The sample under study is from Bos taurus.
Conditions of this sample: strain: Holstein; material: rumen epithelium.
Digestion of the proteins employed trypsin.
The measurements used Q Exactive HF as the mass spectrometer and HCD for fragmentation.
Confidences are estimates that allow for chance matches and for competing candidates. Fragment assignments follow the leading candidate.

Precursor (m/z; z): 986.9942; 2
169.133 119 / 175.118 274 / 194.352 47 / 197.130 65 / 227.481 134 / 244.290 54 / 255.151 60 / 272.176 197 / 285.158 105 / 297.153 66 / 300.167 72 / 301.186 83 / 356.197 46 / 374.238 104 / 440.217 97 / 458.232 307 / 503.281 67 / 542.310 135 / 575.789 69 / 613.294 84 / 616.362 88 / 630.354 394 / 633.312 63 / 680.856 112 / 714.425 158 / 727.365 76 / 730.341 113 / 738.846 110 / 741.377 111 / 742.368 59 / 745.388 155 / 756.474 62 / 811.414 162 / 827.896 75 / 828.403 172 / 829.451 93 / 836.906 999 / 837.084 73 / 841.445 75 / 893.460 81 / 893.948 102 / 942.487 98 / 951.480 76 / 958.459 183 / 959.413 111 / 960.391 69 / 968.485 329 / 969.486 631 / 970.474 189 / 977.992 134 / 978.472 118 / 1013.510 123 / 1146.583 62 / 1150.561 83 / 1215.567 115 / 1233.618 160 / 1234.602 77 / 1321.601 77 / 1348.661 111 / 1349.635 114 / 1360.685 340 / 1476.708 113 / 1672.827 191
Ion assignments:
175.118  y1 +R
542.310  y6
1013.510  y10
1150.561  y11 +H
575.789  y11(2+)
1360.685  y13 +PL
680.856  y13(2+)
745.388  y14(2+) +E
951.480  y19(2+)
285.158  b4
356.197  b5 +A
613.294  b7 +QE
942.487  b10-18
977.992  precursor-18(2+)
978.472  precursor-17(2+)
Interpretation: AAAAAQEPLHNEEVPAAAGR
Conf.: 90%
Modified residues: none
Chemical formula: C83H133N27O29
Monoisotopic mass: 1971.9763 Da
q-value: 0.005
From protein: DDRGK domain-containing protein 1 (DDRGK1, Q1LZB0)
Organism: Bos taurus
Order not shown by the fragments: P8-L9, N11-V14, P15-G19
Another precursor seems to contribute: WLPVQDSSTEDKKPGER/2 at m/z 986.49, with y6 714.425, y10 1146.583, y11 1233.618, y13 1476.708, y15 1672.827